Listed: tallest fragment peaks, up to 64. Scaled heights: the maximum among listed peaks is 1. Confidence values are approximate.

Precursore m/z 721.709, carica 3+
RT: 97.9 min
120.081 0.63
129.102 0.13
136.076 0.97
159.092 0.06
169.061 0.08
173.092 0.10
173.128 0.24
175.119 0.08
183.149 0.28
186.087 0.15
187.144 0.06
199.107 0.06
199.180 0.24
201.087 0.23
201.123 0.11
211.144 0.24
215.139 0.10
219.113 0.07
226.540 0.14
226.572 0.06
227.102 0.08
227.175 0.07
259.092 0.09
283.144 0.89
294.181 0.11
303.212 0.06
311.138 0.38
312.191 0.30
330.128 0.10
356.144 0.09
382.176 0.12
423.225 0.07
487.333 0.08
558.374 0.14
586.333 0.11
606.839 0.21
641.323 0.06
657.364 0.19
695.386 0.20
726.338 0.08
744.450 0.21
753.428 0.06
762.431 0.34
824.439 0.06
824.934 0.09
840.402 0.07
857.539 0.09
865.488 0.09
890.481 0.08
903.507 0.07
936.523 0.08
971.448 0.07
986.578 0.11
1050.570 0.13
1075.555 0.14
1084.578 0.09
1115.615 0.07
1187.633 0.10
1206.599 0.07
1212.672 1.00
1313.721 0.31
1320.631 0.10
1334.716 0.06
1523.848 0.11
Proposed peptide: YFAEEPITPEELWAALRK
Reliability: confident, 99%
Modifications: none
Formula: C102H151N23O29
Calculated monoisotopic mass: 2162.1048 Da
Matched intensity: 73%
Cleavages seen: 12 of 17
From protein: Elongation factor G (Ferpe_0029, H9U9J8)
Protein positions: 215-232
Assigned peaks:
y10: 1212.672
imm Y: 136.076
a2: 283.144
imm F: 120.081
b2: 311.138
y13++: 762.431
y11: 1313.721
internal-PIT: 312.191
internal-PI-CO: 183.149
internal-PI: 211.144
internal-AE: 201.087
y10++: 606.839
y6: 744.450
y11++: 657.364
y5: 558.374
y1-H2O: 129.102
b3: 382.176
y8: 986.578
internal-PIT-H2O: 294.181
y13: 1523.848
internal-AE-CO: 173.092
internal-AEE: 330.128
internal-IT: 215.139
y7: 857.539
internal-EEP: 356.144
internal-EE: 259.092
y4: 487.333
internal-EP: 227.102
internal-FA: 219.113
y9: 1115.615
imm W: 159.092
internal-TP: 199.107
internal-IT-CO: 187.144
y13-H2O++: 753.428
y2: 303.212

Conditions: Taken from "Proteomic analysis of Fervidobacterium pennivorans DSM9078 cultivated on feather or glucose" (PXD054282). The sample originates from Fervidobacterium pennivorans DSM 9078. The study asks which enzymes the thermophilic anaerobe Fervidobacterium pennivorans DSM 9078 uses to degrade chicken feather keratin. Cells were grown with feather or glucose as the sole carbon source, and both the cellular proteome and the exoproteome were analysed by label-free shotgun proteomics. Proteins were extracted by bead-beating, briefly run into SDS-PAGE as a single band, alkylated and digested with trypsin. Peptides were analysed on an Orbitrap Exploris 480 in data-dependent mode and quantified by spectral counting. The digestion used trypsin. Data were collected on Orbitrap Exploris 480.